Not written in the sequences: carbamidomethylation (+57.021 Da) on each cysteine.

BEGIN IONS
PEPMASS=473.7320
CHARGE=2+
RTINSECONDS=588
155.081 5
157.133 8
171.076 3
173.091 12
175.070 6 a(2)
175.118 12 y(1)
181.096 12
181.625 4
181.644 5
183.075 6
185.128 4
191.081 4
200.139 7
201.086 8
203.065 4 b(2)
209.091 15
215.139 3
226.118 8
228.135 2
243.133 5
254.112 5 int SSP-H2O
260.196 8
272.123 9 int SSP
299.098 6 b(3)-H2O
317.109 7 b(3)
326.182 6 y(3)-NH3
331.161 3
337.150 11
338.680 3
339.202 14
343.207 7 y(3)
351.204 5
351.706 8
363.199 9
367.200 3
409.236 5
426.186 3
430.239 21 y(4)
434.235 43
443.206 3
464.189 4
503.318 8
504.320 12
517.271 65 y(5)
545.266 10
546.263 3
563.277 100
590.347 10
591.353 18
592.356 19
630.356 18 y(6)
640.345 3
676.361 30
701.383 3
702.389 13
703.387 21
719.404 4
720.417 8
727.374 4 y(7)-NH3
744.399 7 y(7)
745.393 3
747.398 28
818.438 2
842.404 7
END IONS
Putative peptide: DSNLSSPAR
Estimated confidence: confident
Molecular formula: C37H63N13O16 | Calculated monoisotopic mass: 945.4516 Da | Precursor mass error: -2.2 ppm | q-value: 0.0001 | Protein match: SAGA complex/transcription factor TFIID complex subunit TAF5 (TAF5, P38129) | Position in protein: 410-418 | Measured neutral mass: 945.449 Da | Order not shown by the fragments: D1-S2, P7-A8

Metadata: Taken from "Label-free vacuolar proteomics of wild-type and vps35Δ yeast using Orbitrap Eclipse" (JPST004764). The analysed material came from Saccharomyces cerevisiae. The study asks which proteins, especially retromer cargoes, accumulate in the vacuole when the retromer subunit Vps35 is missing. Vacuoles were isolated from wild-type and vps35 deletion budding yeast grown to stationary phase and compared by label-free proteomics. Conditions of this sample: strain: BY4741; material: isolated vacuoles; genotype: vps35 deletion; time: stationary phase. Enzymatic digestion was performed using trypsin. Fragmentation: HCD; instrument: Orbitrap Eclipse.